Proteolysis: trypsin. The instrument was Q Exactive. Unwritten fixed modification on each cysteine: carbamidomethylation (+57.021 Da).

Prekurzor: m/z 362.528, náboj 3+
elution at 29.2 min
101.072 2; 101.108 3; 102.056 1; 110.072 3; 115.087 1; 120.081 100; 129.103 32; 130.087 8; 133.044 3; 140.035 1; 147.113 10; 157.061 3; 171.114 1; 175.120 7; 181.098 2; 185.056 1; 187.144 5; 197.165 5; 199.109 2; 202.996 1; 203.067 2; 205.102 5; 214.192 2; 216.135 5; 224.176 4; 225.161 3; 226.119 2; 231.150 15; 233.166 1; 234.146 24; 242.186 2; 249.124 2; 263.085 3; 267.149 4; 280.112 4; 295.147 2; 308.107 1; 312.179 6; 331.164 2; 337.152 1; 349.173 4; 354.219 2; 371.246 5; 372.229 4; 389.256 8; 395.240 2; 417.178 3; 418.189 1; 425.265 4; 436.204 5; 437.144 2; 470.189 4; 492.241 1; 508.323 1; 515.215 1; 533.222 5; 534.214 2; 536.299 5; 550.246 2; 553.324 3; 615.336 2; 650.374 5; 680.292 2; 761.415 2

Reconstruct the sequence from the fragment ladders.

For precursor m/z 362.528 and charge 3+: neutral mass 1084.562 Da.

y series, read from the C-terminus, starting from water plus a proton (19.018):
y1 147.113: +128.095 = K
y2 234.146: +87.033 = S
y3 349.173: +115.027 = D
y4 436.204: +87.031 = S
y5 550.246: +114.042 = N
Gap between the last y ion and the whole peptide (MH+): 535.32 = a gap (residues unknown)

In the b series, reading runs from the N-terminus and begins at a proton (1.007):
b2 242.186: +241.179 = a gap that could be K + L/I
b3 389.256: +147.070 = F
b5 650.374: +261.118 = a gap that could be F + N

Across the two ladders, b 389.256 to the complement of y 550.246: 147.07 = F

These singly charged ions give only part of the sequence: [gap 241.179]FFNSDSK.

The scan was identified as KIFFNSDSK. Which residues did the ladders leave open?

Gap 241.179 -> KI (241.179)
Its calculated mass is 1084.555 Da, and the precursor gives 1084.562.

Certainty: 99%
Fragment matches:
a1 101.108
F immonium 120.081
y1-H2O 129.103
y1-NH3 130.087
y1 147.113
internal SD-H2O 185.056
internal SD 203.067
a2 214.192
y2-H2O 216.135
b2-H2O 224.176
b2-NH3 225.161
y2 234.146
b2 242.186
internal FF-CO 267.149
internal FF 295.147
y3-H2O 331.164
y3 349.173
b3-H2O 371.246
b3-NH3 372.229
b3 389.256
y4-H2O 418.189
y4 436.204
y5-NH3 533.222
y5 550.246
b5 650.374
y6-NH3 680.292